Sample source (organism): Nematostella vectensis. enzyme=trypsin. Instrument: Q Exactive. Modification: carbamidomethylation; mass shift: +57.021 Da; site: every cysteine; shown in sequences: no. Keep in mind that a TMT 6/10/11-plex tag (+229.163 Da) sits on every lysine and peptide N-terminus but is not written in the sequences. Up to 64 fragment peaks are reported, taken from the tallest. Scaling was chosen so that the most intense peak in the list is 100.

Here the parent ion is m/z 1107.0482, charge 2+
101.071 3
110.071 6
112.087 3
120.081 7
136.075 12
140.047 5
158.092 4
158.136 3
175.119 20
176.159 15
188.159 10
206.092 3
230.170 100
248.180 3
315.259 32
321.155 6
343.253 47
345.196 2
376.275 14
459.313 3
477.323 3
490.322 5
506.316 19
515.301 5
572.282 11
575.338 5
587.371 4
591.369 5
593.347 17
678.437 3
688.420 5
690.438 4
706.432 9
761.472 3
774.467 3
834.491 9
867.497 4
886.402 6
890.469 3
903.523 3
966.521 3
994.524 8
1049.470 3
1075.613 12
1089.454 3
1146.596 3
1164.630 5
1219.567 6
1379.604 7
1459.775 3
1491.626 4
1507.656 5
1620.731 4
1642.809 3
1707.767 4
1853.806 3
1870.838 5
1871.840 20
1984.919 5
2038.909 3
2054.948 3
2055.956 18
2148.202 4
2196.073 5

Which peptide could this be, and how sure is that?
IYSIQCLGYGGAESFYR, probability 99%

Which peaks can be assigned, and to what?
intact tag	230.170
b1	343.253
a1	315.259
y1	175.119
b2	506.316
b3	593.347
immonium Y	136.075
y4	572.282
b5	834.491
b4	706.432
b6	994.524
y12	1379.604
immonium F	120.081
y8	886.402
y2-NH3	321.155
y11	1219.567
y16	1870.838
y13	1507.656
b8	1164.630
b4-H2O	688.420
b3-H2O	575.338
y15	1707.767
y1-NH3	158.092
y14	1620.731
a6	966.521
a4	678.437
immonium Q	101.071
y10-NH3	1089.454
immonium R-NH3	112.087
y16-NH3	1853.806
y9	1049.470

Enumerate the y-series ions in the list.
y1, y4, y8, y9, y11, y12, y13, y14, y15 and y16.

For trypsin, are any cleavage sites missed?
None were missed.